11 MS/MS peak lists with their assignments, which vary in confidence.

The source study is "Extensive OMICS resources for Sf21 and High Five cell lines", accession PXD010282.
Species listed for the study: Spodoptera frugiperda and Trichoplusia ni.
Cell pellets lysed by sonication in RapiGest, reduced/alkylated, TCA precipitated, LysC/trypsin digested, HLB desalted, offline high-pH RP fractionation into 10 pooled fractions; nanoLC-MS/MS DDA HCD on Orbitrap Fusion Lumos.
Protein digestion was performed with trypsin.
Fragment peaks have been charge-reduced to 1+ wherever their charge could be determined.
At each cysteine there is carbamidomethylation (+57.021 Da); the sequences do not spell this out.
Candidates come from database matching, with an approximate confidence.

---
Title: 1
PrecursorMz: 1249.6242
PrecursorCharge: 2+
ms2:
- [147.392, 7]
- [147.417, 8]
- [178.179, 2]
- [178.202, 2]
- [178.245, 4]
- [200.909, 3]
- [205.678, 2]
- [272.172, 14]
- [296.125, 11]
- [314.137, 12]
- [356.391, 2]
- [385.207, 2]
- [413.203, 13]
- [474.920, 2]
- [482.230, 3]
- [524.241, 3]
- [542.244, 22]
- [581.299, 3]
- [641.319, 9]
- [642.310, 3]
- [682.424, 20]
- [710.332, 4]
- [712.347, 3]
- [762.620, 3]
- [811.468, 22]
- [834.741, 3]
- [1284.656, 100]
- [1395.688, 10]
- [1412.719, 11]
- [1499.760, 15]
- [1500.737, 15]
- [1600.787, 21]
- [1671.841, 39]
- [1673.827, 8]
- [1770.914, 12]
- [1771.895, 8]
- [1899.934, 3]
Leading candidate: SVPSEVEVATSQPNFDEPLTVPR
P(correct): 0.90
Calculated monoisotopic mass: 2497.2336 Da
Species: Trichoplusia ni
Precursor neutral mass: 2497.234 Da
Labelled peaks: [(272.172, "y2"), (296.125, "internal PSE-H2O"), (314.137, "internal PSE"), (413.203, "internal VPSE"), (482.230, "b5-H2O"), (542.244, "internal PSEVE"), (581.299, "b6-H2O"), (682.424, "y6"), (710.332, "b7-H2O"), (811.468, "y7"), (1284.656, "y11"), (1395.688, "y12-NH3"), (1412.719, "y12"), (1499.760, "y13"), (1600.787, "y14"), (1671.841, "y15"), (1770.914, "y16"), (1899.934, "y17")]

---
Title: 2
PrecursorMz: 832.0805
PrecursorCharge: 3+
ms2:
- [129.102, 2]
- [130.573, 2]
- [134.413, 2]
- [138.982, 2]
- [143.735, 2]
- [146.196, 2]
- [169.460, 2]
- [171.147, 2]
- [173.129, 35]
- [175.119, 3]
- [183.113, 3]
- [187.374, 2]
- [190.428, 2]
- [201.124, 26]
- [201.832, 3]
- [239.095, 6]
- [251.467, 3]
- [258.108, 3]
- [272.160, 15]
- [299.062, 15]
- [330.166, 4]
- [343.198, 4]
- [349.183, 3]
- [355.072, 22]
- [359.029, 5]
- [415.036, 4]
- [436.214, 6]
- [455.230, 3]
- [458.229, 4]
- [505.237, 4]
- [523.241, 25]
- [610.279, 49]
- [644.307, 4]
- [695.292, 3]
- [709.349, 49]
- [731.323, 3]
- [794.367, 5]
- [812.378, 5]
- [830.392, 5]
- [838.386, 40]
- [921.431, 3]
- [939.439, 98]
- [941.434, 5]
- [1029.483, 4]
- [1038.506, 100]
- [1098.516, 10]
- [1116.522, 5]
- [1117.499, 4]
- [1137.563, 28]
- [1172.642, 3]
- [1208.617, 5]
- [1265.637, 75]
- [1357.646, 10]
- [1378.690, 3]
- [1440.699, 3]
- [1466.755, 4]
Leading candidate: SIAADGESVAQSIGAVVTEVSSSSSR
P(correct): 0.99
Calculated monoisotopic mass: 2493.2195 Da
Species: Trichoplusia ni
Precursor neutral mass: 2493.220 Da
Labelled peaks: [(173.129, "a2"), (175.119, "y1"), (183.113, "b2-H2O"), (201.124, "b2"), (258.108, "internal AAD"), (272.160, "b3"), (330.166, "internal VTE"), (343.198, "b4"), (349.183, "y3"), (436.214, "y4"), (458.229, "b5"), (505.237, "y5-H2O"), (523.241, "y5"), (610.279, "y6"), (709.349, "y7"), (731.323, "b8"), (812.378, "b9-H2O"), (830.392, "b9"), (838.386, "y8"), (921.431, "y9-H2O"), (939.439, "y9"), (1029.483, "b11"), (1038.506, "y10"), (1098.516, "b12-H2O"), (1116.522, "b12"), (1137.563, "y11"), (1208.617, "y12"), (1265.637, "y13"), (1357.646, "b15")]

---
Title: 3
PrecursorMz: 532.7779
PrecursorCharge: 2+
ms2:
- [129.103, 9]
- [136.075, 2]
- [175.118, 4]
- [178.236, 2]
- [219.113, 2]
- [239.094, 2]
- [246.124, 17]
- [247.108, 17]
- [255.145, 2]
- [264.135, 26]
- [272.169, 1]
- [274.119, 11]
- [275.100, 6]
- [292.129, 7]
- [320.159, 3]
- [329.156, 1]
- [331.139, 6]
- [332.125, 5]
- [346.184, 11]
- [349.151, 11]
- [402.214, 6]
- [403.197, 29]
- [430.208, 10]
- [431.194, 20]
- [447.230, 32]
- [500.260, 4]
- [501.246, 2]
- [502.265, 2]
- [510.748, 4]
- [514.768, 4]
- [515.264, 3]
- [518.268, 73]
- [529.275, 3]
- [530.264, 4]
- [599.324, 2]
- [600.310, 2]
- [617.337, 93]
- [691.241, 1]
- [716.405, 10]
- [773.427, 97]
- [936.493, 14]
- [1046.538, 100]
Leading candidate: QYGVVATGGGR
P(correct): 0.99
Calculated monoisotopic mass: 1063.5411 Da
Precursor neutral mass: 1063.541 Da
Labelled peaks: [(136.075, "immonium Y"), (175.118, "y1"), (264.135, "a2"), (274.119, "b2-H2O"), (275.100, "b2-NH3"), (292.129, "b2"), (320.159, "internal YGV"), (329.156, "y4-NH3"), (331.139, "b3-H2O"), (332.125, "b3-NH3"), (346.184, "y4"), (349.151, "b3"), (430.208, "b4-H2O"), (431.194, "b4-NH3"), (447.230, "y5"), (500.260, "y6-H2O"), (501.246, "y6-NH3"), (518.268, "y6"), (529.275, "b5-H2O"), (530.264, "b5-NH3"), (599.324, "y7-H2O"), (600.310, "b6-H2O"), (617.337, "y7"), (716.405, "y8"), (773.427, "y9"), (936.493, "y10")]

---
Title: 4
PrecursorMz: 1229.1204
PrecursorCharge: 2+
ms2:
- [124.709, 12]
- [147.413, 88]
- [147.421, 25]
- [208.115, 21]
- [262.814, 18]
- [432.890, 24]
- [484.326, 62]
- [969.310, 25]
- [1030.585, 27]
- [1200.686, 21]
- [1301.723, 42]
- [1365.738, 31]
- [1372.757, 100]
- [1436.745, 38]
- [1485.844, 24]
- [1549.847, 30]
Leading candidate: LGTAYEDSAIATGLGAYM[Oxidation]ATPLVR
P(correct): 0.60
Precursor neutral mass: 2456.226 Da
Labelled peaks: [(484.326, "y4"), (1301.723, "y13-CH4SO"), (1365.738, "y13"), (1372.757, "y14-CH4SO"), (1436.745, "y14"), (1485.844, "y15-CH4SO"), (1549.847, "y15")]

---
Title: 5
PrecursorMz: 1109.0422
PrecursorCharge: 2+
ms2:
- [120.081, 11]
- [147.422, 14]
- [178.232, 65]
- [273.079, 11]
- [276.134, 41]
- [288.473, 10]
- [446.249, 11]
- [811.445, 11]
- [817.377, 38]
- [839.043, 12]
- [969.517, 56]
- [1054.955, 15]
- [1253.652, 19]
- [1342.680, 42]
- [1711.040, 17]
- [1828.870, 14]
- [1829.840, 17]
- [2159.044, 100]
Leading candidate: FQIGGSDQMGNISAGHELISR
P(correct): 0.90
Calculated monoisotopic mass: 2216.0644 Da
Precursor neutral mass: 2216.070 Da
Labelled peaks: [(120.081, "immonium F"), (276.134, "b2"), (811.445, "y7"), (969.517, "y9"), (1253.652, "y12"), (1828.870, "y18")]

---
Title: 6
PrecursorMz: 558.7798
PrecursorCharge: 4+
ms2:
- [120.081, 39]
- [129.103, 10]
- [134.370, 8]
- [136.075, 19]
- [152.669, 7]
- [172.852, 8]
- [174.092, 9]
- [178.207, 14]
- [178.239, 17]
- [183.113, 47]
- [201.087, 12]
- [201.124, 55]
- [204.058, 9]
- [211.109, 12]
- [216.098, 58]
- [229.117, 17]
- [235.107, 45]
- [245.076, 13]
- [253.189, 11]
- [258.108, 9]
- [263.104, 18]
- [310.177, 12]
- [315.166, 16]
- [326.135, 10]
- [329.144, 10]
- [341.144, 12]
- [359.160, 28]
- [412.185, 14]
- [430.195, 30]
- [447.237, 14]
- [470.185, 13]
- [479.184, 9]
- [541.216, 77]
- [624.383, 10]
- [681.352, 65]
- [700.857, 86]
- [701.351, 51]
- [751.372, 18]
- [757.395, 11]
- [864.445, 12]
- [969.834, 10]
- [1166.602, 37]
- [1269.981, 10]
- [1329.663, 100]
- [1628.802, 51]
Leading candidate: EVDFLDIAYDEIKPHHYK
P(correct): 0.99
Calculated monoisotopic mass: 2231.0899 Da
Precursor neutral mass: 2231.090 Da
Labelled peaks: [(120.081, "immonium F"), (129.103, "y1-H2O"), (136.075, "immonium Y"), (201.124, "a2"), (211.109, "b2-H2O"), (229.117, "b2"), (235.107, "internal AY"), (245.076, "internal DE"), (263.104, "internal DF"), (310.177, "y2"), (326.135, "b3-H2O"), (447.237, "y3"), (681.352, "y5"), (700.857, "y11++"), (757.395, "y12++"), (1166.602, "y9"), (1329.663, "y10"), (1628.802, "y13")]

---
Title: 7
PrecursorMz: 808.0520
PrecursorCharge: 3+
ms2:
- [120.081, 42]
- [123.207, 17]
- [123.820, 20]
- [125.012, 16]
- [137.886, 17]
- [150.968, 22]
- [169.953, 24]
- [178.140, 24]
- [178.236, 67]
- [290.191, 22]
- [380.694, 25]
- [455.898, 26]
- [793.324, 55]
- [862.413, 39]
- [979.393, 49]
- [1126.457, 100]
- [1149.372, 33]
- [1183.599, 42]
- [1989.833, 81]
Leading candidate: NTTFHGILLDALFDAGEEDSEK
P(correct): 0.60
Precursor neutral mass: 2421.134 Da
Labelled peaks: [(120.081, "immonium F"), (793.324, "y7"), (979.393, "y9"), (1126.457, "y10"), (1183.599, "b11")]

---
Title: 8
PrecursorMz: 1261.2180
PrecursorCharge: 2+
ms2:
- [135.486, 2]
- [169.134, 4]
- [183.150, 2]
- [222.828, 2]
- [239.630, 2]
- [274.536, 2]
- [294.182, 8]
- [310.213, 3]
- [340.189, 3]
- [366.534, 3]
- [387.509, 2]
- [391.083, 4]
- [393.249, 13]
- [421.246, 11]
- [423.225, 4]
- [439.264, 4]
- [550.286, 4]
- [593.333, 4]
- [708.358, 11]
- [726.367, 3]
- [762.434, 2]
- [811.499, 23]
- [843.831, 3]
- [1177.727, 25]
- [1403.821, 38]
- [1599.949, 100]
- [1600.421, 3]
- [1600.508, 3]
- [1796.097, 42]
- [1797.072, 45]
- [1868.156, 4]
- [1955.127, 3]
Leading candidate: EPIVESAPVPVPEPVAVPILDVVR
P(correct): 0.90
Calculated monoisotopic mass: 2520.4203 Da
Species: Trichoplusia ni
Precursor neutral mass: 2520.421 Da
Labelled peaks: [(294.182, "internal PVP"), (310.213, "internal PIV"), (340.189, "b3"), (393.249, "internal PVPV"), (421.246, "b4-H2O"), (423.225, "internal PVPE"), (550.286, "b5-H2O"), (593.333, "internal PEPVAV"), (708.358, "b7-H2O"), (726.367, "b7"), (811.499, "y7"), (1177.727, "y11"), (1403.821, "y13"), (1599.949, "y15"), (1796.097, "y17")]

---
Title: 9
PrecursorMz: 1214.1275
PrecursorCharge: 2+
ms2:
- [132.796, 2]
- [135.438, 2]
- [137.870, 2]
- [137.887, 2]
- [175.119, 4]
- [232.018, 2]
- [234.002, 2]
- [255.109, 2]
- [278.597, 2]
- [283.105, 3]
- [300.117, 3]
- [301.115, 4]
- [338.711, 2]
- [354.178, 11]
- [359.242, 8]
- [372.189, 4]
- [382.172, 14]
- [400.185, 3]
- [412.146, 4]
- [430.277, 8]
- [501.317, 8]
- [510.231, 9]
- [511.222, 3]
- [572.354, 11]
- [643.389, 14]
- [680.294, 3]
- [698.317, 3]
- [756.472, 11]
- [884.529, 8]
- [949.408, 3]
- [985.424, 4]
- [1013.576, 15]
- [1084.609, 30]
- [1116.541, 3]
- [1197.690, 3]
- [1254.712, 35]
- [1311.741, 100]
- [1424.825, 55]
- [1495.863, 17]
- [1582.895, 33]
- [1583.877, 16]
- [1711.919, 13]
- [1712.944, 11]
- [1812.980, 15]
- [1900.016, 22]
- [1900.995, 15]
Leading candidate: EGGGVQSTESALGGLAEQLAAAAALR
P(correct): 0.99
Calculated monoisotopic mass: 2426.2401 Da
Species: Trichoplusia ni
Precursor neutral mass: 2426.240 Da
Labelled peaks: [(175.119, "y1"), (283.105, "b4-H2O"), (301.115, "b4"), (359.242, "y3"), (372.189, "a5"), (382.172, "b5-H2O"), (400.185, "b5"), (430.277, "y4"), (501.317, "y5"), (510.231, "b6-H2O"), (511.222, "b6-NH3"), (572.354, "y6"), (643.389, "y7"), (698.317, "b8-H2O"), (756.472, "y8"), (884.529, "y9"), (985.424, "b11-H2O"), (1013.576, "y10"), (1084.609, "y11"), (1197.690, "y12"), (1254.712, "y13"), (1311.741, "y14"), (1424.825, "y15"), (1495.863, "y16"), (1582.895, "y17"), (1711.919, "y18"), (1812.980, "y19"), (1900.016, "y20")]

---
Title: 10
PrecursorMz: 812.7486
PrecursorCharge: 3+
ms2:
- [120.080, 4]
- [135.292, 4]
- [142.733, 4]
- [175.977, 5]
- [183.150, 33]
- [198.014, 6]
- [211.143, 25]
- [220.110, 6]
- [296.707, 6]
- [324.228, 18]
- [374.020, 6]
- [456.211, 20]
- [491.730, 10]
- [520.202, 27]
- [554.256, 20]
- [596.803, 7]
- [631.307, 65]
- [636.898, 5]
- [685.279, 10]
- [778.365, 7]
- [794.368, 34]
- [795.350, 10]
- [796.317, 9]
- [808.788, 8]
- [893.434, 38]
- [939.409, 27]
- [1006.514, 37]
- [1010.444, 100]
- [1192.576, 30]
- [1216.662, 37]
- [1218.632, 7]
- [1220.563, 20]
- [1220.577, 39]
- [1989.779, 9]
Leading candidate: GFNDDRPHAPIPLIVYPNSGEK
P(correct): 0.90
Calculated monoisotopic mass: 2435.2234 Da
Species: Trichoplusia ni
Precursor neutral mass: 2435.224 Da
Labelled peaks: [(120.080, "immonium F"), (183.150, "internal PI-CO"), (211.143, "internal PI"), (324.228, "internal IPL"), (554.256, "b10++"), (631.307, "y6"), (794.368, "y7"), (893.434, "y8"), (939.409, "b8"), (1006.514, "y9"), (1010.444, "b9"), (1216.662, "y11"), (1220.577, "b11")]

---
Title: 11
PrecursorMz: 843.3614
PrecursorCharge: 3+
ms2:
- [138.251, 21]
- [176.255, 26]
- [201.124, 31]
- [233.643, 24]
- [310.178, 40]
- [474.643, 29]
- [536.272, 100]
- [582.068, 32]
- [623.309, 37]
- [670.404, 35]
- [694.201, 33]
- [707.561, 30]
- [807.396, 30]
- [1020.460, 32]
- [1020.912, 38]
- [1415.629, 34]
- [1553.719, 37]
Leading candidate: SDISSPSSSQHGFDSDSPSSPEYK
P(correct): 0.60
Precursor neutral mass: 2527.062 Da
Labelled peaks: [(310.178, "y2"), (536.272, "y4"), (623.309, "y5"), (807.396, "y7")]